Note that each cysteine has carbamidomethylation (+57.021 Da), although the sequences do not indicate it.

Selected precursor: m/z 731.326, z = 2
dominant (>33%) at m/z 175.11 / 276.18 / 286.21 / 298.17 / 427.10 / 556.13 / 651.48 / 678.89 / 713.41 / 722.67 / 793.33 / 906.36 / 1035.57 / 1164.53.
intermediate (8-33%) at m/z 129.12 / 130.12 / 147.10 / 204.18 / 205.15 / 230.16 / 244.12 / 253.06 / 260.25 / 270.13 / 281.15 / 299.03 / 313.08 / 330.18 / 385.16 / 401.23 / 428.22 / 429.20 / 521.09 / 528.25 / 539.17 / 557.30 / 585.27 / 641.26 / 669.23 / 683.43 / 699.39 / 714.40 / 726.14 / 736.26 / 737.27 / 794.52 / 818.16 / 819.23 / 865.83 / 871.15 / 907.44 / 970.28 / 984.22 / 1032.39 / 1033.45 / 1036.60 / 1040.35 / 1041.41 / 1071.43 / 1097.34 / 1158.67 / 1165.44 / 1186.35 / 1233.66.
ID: CHEEIGPFTDTR
Chance of being right: 0.99
Chemical formula: C61H92N18O22S; Calculated monoisotopic mass: 1460.6354 Da; Intensity explained: 61%; Bond coverage: 10 of 11; Protein's organism: Homo sapiens; Stretches of unproven order: P7-F8
Ions assigned:
y7	793.33
b2	298.17
y2	276.18
y10	1164.53
precursor-18(2+)	722.67
b4	556.13
y8	906.36
y1	175.11
y9	1035.57
b3	427.10
y11(2+)	651.48
b5	669.23
y6	736.26
y10+i	1165.44
b4+i	557.30
b8	970.28
b6	726.14
y8+i	907.44
y7+i	794.52
a5	641.26
y9+i	1036.60
a2	270.13
b9	1071.43
b10	1186.35
b3+i	428.22
a4	528.25
y6+i	737.27

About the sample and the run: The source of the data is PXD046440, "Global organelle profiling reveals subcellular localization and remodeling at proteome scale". Species listed for the study: Homo sapiens and Human coronavirus OC43. Conditions of this sample: strain: HEK293; material: cells. The proteins were cleaved with trypsin. The fragmentation method was HCD, and the measurements were made on Orbitrap Fusion Lumos. Expect fragment mass errors of up to 0.5 m/z.